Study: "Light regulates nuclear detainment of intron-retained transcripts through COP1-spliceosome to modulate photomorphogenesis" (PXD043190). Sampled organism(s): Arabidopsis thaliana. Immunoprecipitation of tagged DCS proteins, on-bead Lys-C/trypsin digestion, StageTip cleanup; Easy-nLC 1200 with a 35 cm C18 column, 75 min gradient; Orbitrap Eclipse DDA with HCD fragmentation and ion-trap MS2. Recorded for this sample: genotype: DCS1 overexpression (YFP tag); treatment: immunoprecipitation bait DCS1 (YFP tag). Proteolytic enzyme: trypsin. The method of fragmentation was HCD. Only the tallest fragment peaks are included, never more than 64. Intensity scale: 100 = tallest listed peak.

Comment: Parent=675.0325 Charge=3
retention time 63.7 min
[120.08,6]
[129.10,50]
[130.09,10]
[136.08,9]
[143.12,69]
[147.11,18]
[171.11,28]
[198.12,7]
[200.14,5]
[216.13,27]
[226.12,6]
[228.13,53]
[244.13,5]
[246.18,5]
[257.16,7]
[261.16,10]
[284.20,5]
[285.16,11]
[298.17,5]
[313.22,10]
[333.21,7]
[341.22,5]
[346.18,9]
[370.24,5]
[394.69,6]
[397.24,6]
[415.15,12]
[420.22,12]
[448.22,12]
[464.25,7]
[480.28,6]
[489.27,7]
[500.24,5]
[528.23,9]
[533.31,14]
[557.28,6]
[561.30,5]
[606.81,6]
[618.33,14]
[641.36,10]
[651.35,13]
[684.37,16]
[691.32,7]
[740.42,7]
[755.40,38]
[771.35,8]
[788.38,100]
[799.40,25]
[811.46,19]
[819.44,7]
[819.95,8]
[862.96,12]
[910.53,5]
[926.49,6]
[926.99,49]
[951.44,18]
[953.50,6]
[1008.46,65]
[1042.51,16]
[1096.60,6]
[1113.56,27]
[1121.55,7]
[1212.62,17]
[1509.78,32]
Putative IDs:
1. AVGASKPTVVADKDGFFSVK (confidence 0.99)
Modifications: none
Monoisotopic mass: 2022.0786 Da
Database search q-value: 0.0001
Precursor neutral mass: 2022.076 Da
Cleavage: one end was not made by the enzyme
Fragment ions:
mz,ion
143.12,a2
228.13,b3
129.10,y1-H2O
926.99,y18^2+
755.40,y14^2+
1509.78,y14
171.11,b2
216.13,internal-SK
1113.56,y10
799.40,y7
811.46,b9
147.11,y1
1212.62,y11
684.37,y6
1042.51,y9
618.33,y18^3+
651.35,y19^3+
862.96,y16^2+
448.22,internal-KDGF
130.09,y1-NH3
819.95,y15^2+ iso1
198.12,internal-SK-H2O
333.21,y3
464.25,y8^2+
819.44,y15^2+
557.28,y10^2+
120.08,imm(F)
397.24,internal-PTVV
606.81,y11^2+
480.28,y4
1096.60,b12
244.13,internal-DK
298.17,internal-PTV
910.53,b10
200.14,a3
246.18,y2